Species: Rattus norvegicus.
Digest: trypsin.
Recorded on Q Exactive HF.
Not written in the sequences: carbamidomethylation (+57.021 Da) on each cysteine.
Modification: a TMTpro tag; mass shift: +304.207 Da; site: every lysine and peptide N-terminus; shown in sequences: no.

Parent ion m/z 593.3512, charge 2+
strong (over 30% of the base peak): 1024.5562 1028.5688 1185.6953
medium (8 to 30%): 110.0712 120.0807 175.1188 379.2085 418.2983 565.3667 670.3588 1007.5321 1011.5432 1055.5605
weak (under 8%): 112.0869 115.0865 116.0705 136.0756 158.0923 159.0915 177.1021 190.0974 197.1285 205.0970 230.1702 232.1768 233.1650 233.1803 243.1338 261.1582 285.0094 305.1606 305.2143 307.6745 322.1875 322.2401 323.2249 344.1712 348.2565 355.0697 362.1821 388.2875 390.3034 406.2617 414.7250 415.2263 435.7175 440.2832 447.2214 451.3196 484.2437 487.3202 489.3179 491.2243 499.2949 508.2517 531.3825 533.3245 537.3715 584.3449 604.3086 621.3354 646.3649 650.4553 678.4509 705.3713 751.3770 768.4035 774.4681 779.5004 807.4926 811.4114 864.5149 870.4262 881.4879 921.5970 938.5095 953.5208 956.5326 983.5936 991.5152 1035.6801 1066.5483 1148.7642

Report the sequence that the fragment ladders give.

The precursor at m/z 593.3512 with charge 2+ has a neutral mass of 1184.688 Da.

y series from the C-terminal end, starting value H2O + H+ (19.018):
y1 175.1188: +156.1010 = R
y2 322.1875: +147.0687 = F
y3 379.2085: +57.0210 = G
y4 508.2517: +129.0432 = E
y5 621.3354: +113.0837 = L/I
y6 768.4035: +147.0681 = F
Delta (MH+ - last y): 417.29 = L/I with the terminal +304.21

The b series goes from the N-terminus, and its starting value is a proton (1.007):
b1 418.2983: +417.2910 = L/I with the terminal +304.21
b2 565.3667: +147.0684 = F
b3 678.4509: +113.0842 = L/I
b4 807.4926: +129.0417 = E
b5 864.5149: +57.0223 = G
Gap between the last b ion and the whole peptide (MH+, less water): 303.17 = maybe F + R; order not shown

LFLEGFR matches; calculated mass 1184.688 Da. Note that the steps do not separate L from I.

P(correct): 99%
Identified fragments:
ion	m/z
imm R-NH3	112.0869
imm F	120.0807
y1-NH3	158.0923
y1	175.1188
y2-NH3	305.1606
tag ion	305.2143
y2	322.1875
y3-NH3	362.1821
y3	379.2085
a1	390.3034
b1	418.2983
internal-FLEG	447.2214
y4-NH3	491.2243
y4	508.2517
a2	537.3715
b2	565.3667
precursor-H2O++	584.3449
y5-NH3	604.3086
y5	621.3354
a3	650.4553
b3	678.4509
y6-NH3	751.3770
y6	768.4035
a4	779.5004
b4	807.4926
b5	864.5149
precursor	1185.6953